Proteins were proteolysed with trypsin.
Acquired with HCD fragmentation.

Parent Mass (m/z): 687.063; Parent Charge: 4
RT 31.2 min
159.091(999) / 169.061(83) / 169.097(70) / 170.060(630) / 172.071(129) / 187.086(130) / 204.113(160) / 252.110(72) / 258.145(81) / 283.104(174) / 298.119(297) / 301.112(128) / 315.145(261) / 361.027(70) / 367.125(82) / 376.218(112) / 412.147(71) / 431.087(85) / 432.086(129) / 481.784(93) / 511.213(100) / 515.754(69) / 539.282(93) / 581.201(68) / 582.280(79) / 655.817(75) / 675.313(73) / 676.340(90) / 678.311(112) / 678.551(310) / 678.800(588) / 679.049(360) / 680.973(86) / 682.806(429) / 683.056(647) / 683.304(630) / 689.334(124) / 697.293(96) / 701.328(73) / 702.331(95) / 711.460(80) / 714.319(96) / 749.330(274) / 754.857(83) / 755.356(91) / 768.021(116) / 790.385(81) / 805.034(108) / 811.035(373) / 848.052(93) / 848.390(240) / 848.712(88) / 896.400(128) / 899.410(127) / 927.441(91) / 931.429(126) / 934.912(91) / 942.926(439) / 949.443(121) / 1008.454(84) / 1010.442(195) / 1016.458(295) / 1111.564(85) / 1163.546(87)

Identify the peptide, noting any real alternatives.
WQEGNVFSCSVMHEALHNHYTQK, secure

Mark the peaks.
- 159.091: imm. W
- 683.056: precursor-NH3++++ isotope
- 683.304: precursor-NH3++++ 2nd isotope
- 942.926: y16++
- 682.806: precursor-NH3++++
- 811.035: y21+++
- 298.119: b2-NH3+
- 1016.458: y17++
- 315.145: b2+
- 283.104: int EGN-H2O
- 301.112: int EGN
- 899.410: y15++
- 689.334: y11++
- 768.021: y20+++
- 376.218: y3+
- 697.293: b6-NH3+
- 714.319: b6+
- 539.282: y4+
- 927.441: y7+
- 755.356: y12++ isotope
- 676.340: y5+
- 1111.564: y9+
- 754.857: y12++
- 790.385: y6+
- 258.145: y2-NH3+

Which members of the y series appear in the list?
y3, y4, y5, y6, y7, y9, y11, y12, y15, y16, y17, y20 and y21.

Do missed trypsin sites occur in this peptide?
None.